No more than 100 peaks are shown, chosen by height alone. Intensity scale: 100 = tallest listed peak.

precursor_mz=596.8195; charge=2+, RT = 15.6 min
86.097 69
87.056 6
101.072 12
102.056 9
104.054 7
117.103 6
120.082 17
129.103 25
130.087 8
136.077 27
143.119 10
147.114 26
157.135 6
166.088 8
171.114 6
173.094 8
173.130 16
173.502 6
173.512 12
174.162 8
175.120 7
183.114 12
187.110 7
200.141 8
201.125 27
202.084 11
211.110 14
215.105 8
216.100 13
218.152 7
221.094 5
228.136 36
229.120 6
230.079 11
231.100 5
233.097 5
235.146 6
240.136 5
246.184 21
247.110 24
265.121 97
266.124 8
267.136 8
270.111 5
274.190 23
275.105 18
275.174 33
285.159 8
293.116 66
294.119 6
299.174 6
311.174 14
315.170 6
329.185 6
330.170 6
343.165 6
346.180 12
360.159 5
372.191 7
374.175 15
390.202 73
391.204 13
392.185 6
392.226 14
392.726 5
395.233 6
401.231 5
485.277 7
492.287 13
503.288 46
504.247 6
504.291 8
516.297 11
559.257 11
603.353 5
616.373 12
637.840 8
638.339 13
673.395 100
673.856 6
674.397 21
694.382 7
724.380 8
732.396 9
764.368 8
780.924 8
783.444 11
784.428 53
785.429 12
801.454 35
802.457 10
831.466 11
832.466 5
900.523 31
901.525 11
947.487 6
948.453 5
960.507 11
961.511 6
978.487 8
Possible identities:
  EYVEGILNGAK [0.99]
Modified residues: none
Formula: C53H85N13O18
Monoisotopic mass: 1191.6136 Da
Matched intensity: 44%
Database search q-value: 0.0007
Protein: Tryptophan synthase (TRP5, A6ZUW8)
Stretches of unproven order: E1-Y2, E4-N8
Matched peaks:
147.114 y1
218.152 y2
275.174 y3
801.454 y8
401.231 y8++
900.523 y9
293.116 b2
392.185 b3
129.103 y1-H2O
130.087 y1-NH3
200.141 y2-H2O
201.125 y2-NH3
372.191 y4-NH3
485.277 y5-NH3
783.444 y8-H2O
784.428 y8-NH3
392.226 y8-H2O++
275.105 b2-H2O
374.175 b3-H2O
102.056 a1
265.121 a2
285.159 internal LNG
86.097 imm. L/I
87.056 imm. N
136.077 imm. Y
266.124 a2 isotope
294.119 b2 isotope
392.726 y8-H2O++ isotope
785.429 y8-NH3 isotope
802.457 y8 isotope
901.525 y9 isotope

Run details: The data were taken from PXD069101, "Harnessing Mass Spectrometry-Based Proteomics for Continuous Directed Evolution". Sample from Saccharomyces cerevisiae. Yeast OrthoRep populations carrying the Arabidopsis methionine synthases AtMS1 or AtMS2 were continuously evolved under rising selenomethionine in methionine-free medium. Label-free untargeted proteomics compared evolved with unevolved (starter) populations of each enzyme to assess target enzyme abundance and host methionine metabolic adaptation. Conditions of this sample: method: nano C18 LC, Orbitrap Fusion DDA, label-free. Digestion: trypsin. Ion dissociation was performed by HCD.